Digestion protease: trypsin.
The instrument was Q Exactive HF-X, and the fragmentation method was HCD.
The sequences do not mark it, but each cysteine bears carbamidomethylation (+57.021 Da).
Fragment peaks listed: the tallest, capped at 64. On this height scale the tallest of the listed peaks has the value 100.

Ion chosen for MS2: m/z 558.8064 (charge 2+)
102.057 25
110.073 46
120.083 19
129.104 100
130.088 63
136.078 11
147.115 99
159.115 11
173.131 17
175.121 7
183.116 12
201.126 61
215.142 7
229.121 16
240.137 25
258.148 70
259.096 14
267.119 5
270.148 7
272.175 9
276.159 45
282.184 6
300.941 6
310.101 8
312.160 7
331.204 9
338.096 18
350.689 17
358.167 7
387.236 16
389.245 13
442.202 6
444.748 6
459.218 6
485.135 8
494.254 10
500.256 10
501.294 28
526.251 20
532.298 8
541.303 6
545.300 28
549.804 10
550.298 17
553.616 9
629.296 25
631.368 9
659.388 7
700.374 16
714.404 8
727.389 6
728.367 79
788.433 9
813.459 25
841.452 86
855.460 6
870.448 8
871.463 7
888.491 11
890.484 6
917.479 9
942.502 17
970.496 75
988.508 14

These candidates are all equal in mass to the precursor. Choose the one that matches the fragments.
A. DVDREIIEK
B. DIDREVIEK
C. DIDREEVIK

B, which is DIDREVIEK. Number of matched b and y ions: 8 for A, 13 for B and 9 for C.

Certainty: almost certain, 99%
Ions assigned: 129.104 = y_1-18 | 147.115 = y_1 | 841.452 = b_7 | 728.367 = b_6 | 970.496 = b_8 | 258.148 = y_2-18 | 130.088 = y_1-17 | 201.126 = a_2 | 276.159 = y_2 | 501.294 = y_8^2+ | 813.459 = a_7 | 102.057 = Imm-E | 629.296 = b_5 | 942.502 = a_8 | 550.298 = p-17^2+ | 229.121 = b_2 | 700.374 = a_6 | 387.236 = y_6^2+ | 389.245 = y_3 | 888.491 = y_7 | 549.804 = p-18^2+ | 500.256 = b_4 | 871.463 = y_7-17 | 444.748 = y_7^2+